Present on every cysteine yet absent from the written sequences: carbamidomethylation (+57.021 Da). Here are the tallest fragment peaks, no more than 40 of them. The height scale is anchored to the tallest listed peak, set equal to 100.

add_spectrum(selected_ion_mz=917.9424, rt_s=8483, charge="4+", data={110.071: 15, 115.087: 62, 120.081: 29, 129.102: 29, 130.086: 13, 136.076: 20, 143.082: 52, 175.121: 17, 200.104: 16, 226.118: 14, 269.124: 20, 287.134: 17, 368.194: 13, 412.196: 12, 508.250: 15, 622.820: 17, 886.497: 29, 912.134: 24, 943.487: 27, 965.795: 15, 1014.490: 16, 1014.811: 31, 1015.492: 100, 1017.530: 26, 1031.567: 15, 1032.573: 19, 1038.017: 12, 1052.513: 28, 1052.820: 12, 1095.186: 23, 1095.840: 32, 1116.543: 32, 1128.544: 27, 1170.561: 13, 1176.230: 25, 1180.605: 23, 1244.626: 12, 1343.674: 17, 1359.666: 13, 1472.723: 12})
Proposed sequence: AAGSVELFFDHCLFTMLQELDKTPGESLHGYR 90%
Modifications: only the fixed ones
Calculated mass: 3667.7439 Da
Mass error: -0.9 ppm
Intensity explained: 56%
From protein: Transmembrane protein 214 (Tmem214, Q8BM55)
Species: Mus musculus
Measured neutral mass: 3667.740 Da
Interpreted peaks:
immonium H: 110.071
a2: 115.087
immonium F: 120.081
immonium Y: 136.076
b2: 143.082
y1: 175.121
b3: 200.104
b4-H2O: 269.124
b4: 287.134
b5-H2O: 368.194
y9++: 508.250
y11++: 622.820
y25+++: 1014.490
y9: 1015.492
y18++: 1038.017
y27+++: 1095.186
y10: 1116.543
y30+++: 1176.230
y11: 1244.626
y12: 1359.666

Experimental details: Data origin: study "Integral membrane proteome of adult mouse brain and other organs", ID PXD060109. The sample under study is from Mus musculus. Sample details: genotype: wild type; material: kidney; extract: integral membrane fraction (carbonate-extracted); time: adult. The proteins had been digested by trypsin.